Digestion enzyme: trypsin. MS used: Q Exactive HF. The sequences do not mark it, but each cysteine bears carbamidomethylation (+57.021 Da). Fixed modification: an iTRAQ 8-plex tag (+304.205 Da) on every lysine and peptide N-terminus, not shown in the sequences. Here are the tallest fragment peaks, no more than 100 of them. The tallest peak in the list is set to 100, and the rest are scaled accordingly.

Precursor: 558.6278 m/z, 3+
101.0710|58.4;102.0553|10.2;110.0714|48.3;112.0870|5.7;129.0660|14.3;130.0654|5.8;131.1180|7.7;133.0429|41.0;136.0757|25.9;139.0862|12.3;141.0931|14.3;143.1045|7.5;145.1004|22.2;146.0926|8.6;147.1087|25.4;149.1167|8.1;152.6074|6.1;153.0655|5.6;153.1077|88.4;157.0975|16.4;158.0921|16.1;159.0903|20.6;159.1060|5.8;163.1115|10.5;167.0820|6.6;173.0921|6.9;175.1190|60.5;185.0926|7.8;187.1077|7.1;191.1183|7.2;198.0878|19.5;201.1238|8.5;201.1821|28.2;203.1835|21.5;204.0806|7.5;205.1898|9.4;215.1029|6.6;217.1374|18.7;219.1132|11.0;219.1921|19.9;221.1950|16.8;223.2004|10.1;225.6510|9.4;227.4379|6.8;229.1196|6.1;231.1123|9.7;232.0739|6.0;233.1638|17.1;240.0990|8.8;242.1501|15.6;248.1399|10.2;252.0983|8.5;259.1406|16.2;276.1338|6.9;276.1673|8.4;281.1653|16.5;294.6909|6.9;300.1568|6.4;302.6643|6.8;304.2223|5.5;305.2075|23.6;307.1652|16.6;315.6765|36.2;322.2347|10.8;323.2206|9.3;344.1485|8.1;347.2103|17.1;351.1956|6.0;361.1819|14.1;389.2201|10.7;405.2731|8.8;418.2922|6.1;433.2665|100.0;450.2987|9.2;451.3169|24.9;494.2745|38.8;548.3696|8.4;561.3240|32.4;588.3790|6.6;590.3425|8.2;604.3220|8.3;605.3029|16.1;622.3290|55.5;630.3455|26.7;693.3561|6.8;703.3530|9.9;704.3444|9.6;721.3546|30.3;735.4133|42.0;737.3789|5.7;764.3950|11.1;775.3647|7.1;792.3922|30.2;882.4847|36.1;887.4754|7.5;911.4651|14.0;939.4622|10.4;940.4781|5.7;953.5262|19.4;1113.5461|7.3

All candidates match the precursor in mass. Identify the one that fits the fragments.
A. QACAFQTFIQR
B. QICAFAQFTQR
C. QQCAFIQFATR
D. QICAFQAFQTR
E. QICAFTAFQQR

C
Match counts for b and y ions: 2 for A, 2 for B, 14 for C, 4 for D and 2 for E.

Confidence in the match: confident, 99%
Interpreted peaks: 433.2665 b1, 175.1190 y1, 101.0710 Q immonium, 622.3290 y5, 735.4133 y6, 133.0429 C(cam) immonium, 494.2745 y4, 882.4847 y7, 561.3240 b2, 721.3546 b3, 792.3922 b4, 953.5262 y8, 347.2103 y3, 259.1406 y2-NH3, 158.0921 y1-NH3, 605.3029 y5-NH3, 911.4651 a5, 389.2201 int(FIQ), 939.4622 b5, 703.3530 b3-H2O, 704.3444 b3-NH3, 405.2731 a1, 276.1673 y2, 604.3220 y5-H2O, 1113.5461 y9, 775.3647 b4-NH3, 302.6643 y5-H2O++, 693.3561 a3, 112.0870 R-NH3 immonium